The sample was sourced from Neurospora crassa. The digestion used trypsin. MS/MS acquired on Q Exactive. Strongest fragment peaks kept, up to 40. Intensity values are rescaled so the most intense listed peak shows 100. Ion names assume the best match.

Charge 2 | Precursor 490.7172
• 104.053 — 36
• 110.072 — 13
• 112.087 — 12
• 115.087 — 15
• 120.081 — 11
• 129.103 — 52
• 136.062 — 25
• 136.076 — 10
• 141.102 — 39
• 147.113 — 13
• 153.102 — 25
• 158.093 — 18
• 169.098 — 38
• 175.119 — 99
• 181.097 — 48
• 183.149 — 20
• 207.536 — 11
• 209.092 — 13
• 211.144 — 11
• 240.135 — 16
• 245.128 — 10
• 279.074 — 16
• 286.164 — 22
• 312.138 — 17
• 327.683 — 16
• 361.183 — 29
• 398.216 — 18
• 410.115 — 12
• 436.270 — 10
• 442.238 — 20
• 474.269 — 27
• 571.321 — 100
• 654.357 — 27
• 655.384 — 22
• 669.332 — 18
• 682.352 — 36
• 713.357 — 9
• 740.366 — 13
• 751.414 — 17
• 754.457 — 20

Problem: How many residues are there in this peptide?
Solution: 8 residues.

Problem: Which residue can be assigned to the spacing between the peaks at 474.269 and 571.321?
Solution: It works out to 97.052, which fits proline (P) (residue mass 97.053).

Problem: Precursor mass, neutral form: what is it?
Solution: 979.420 Da. Working: subtract the proton mass 1.00728 from the m/z, then multiply by 2.

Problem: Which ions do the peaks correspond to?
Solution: 104.053: M immonium, 112.087: R-NH3 immonium, 158.093: y1-NH3, 175.119: y1, 183.149: internal-PI-CO, 211.144: internal-PI, 279.074: internal-PT(ph), 286.164: y5^2, 312.138: b3-H3PO4, 327.683: y6-H3PO4^2, 361.183: y3, 410.115: b3, 474.269: y4, 571.321: y5, 654.357: y6-H3PO4, 751.414: y7-H3PO4

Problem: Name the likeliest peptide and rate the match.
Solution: MPT(ph)PIADR [high, 99%]

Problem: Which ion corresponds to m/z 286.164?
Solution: At m/z 286.164: y5^2, corresponding to the last 5 residues (PIADR), charge 2+.

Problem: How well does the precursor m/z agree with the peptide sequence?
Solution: m/z calculated: 490.7172. Resulting error: 0.0 ppm.

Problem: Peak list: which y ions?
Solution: y1, y3, y4 and y5.